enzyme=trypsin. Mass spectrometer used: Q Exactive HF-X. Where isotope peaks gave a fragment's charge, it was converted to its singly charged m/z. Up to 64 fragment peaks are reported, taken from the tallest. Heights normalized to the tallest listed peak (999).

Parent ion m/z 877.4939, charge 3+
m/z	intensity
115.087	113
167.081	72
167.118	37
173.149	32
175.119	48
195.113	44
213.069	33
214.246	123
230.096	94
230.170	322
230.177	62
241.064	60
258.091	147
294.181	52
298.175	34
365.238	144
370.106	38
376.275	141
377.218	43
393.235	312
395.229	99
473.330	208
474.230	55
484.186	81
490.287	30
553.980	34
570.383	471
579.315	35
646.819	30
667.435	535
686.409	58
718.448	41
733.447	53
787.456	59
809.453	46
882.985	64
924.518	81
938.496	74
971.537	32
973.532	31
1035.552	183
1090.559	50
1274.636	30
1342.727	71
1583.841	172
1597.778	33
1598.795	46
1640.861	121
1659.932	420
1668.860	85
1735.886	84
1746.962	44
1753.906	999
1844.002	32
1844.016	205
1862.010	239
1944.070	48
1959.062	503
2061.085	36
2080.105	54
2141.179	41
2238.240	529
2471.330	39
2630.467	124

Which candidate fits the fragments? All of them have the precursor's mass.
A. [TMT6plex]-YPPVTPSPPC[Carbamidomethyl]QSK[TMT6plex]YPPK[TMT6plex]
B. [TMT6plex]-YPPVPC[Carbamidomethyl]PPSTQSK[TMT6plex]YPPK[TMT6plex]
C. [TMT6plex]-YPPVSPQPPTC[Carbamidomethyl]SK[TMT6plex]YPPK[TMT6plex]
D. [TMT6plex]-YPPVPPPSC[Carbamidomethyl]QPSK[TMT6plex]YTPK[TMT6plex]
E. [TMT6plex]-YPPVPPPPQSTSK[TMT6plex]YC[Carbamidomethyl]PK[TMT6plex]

A; [TMT6plex]-YPPVTPSPPC[Carbamidomethyl]QSK[TMT6plex]YPPK[TMT6plex].

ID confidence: 0.99
Marked peaks:
| m/z | ion |
|---|---|
| 230.170 | intact tag |
| 294.181 | int(PPV) |
| 298.175 | int(PVT) |
| 365.238 | a1+ |
| 376.275 | y1+ |
| 393.235 | b1+ |
| 395.229 | int(PPVT) |
| 473.330 | y2+ |
| 490.287 | b2+ |
| 570.383 | y3+ |
| 579.315 | int(PPVTPS) |
| 686.409 | b4+ |
| 733.447 | y4+ |
| 787.456 | b5+ |
| 971.537 | b7+ |
| 1659.932 | y10+ |
| 1746.962 | y11+ |
| 1844.016 | y12+ |
| 2061.085 | b14+ |
| 2141.179 | y15+ |
| 2238.240 | y16+ |
| 2630.467 | precursor+ |